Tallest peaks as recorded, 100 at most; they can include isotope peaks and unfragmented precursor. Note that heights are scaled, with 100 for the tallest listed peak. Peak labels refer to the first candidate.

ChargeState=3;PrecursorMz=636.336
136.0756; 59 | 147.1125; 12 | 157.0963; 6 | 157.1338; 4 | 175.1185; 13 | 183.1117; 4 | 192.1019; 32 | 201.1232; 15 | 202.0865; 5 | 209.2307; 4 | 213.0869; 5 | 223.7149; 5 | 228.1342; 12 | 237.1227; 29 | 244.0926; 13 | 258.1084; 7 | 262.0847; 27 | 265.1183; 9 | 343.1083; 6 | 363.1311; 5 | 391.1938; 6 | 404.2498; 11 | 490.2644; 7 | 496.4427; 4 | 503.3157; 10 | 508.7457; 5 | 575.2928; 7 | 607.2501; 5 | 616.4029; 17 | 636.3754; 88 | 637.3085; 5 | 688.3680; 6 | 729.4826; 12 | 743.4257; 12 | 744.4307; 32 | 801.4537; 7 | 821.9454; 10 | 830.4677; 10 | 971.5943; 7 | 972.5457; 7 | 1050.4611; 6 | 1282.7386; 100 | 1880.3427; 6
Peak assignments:
y(1) +K	147.1125
y(3) +KE	404.2498
y(4) +V	503.3157
y(5) +I	616.4029
y(6) +I	729.4826
y(8) +NQ	971.5943
y(11) +PDV	1282.7386
y(15)(2+)	821.9454
b(2) +YT	265.1183
b(10)	1050.4611
b(6)-H2O	607.2501
a(2)	237.1227
int PD	213.0869
int GGM(+15.99)	262.0847
int TGGM(+15.99)	363.1311
immonium Y	136.0756
Rank 1: YTGGM(+15.99)VPDVNQIIVKEK
Match probability: 0.99
Modifications: oxidation on M5; Elemental formula: C84H139N21O27S; Monoisotopic mass: 1905.9870 Da; Share of listed intensity explained: 50%; Bond coverage: 9 of 16; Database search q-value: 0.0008

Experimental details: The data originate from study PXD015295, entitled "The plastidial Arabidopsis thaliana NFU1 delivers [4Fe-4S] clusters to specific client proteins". Species sampled: Arabidopsis thaliana. Recorded for this sample: material: seedlings; time: 14 days; extract: anti-GFP co-immunoprecipitate. The digesting enzyme was trypsin. The instrument in this experiment was Q Exactive. Where isotope peaks gave a fragment's charge, it was converted to its singly charged m/z.